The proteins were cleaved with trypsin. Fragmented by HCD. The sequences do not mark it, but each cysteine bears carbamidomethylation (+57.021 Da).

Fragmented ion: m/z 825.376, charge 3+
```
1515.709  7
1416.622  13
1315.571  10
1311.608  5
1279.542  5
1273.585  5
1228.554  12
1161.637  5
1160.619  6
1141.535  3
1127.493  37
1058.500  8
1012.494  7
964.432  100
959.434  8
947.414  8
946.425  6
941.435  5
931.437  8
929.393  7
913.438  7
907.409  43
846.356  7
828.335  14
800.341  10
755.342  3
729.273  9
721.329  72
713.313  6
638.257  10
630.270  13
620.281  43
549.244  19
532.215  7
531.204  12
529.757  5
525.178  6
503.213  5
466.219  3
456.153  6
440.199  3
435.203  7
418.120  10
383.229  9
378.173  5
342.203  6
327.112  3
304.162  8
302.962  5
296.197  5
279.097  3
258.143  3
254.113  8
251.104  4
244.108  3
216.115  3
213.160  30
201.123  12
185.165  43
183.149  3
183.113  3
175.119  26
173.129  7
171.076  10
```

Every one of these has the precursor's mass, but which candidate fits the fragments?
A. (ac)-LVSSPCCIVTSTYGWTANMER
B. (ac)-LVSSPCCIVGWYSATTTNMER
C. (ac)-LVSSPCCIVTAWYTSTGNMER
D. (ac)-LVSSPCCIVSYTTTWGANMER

(ac)-LVSSPCCIVTSTYGWTANMER, choice A. Looking at matched b and y ions, we get 15 for A, 10 for B, 11 for C and 12 for D.

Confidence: 99%
Ion assignments: 175.119 [y1]; 304.162 [y2]; 435.203 [y3]; 549.244 [y4]; 620.281 [y5]; 721.329 [y6]; 907.409 [y7]; 964.432 [y8]; 1127.493 [y9]; 1315.571 [y11]; 1416.622 [y12]; 342.203 [b3]; 846.356 [b7]; 959.434 [b8]; 1058.500 [b9]; 532.215 [y4-NH3]; 946.425 [y8-H2O]; 828.335 [b7-H2O]; 1141.535 [b10-H2O]; 931.437 [a8]; 173.129 [internal-VT-CO]; 183.113 [internal-VT-H2O]; 185.165 [internal-IV-CO]; 201.123 [internal-VT]; 213.160 [internal-IV]; 216.115 [internal-GW-CO]; 244.108 [internal-GW]; 418.120 [internal-PCC]; 531.204 [internal-PCCI]; 630.270 [internal-PCCIV]